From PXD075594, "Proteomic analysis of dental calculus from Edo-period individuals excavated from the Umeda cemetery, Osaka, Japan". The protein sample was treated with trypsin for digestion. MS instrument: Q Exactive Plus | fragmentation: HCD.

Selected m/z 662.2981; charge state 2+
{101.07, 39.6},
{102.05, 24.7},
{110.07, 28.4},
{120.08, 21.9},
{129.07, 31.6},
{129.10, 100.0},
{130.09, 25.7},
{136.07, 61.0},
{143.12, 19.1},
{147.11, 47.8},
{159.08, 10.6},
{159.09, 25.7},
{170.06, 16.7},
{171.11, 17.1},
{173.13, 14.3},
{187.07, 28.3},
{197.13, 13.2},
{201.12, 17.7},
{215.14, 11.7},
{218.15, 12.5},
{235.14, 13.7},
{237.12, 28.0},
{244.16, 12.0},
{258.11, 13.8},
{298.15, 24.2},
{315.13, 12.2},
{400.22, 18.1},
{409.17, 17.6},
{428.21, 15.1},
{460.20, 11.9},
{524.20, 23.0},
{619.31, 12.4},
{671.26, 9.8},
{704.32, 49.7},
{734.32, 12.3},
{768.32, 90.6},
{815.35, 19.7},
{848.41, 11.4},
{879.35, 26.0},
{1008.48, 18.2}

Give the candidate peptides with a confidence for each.
1. GAQ[Deamidated]GLQPFDM[Oxidation]DK (firm)

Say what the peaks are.
- 129.10: y1-H2O
- 768.32: y6
- 704.32: y6-CH4SO
- 147.11: y1
- 101.07: a2
- 129.07: b2
- 879.35: y7-NH3
- 130.09: y1-NH3
- 524.20: y4
- 120.08: immonium F
- 400.22: a5
- 409.17: y3
- 428.21: b5
- 258.11: b3
- 315.13: b4
- 460.20: y4-CH4SO
- 671.26: y5

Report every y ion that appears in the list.
y1, y3, y4, y5 and y6.

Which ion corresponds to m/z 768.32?
The ion y6 accounts for m/z 768.32: the last 6 residues (PFDMDK), charge 1+.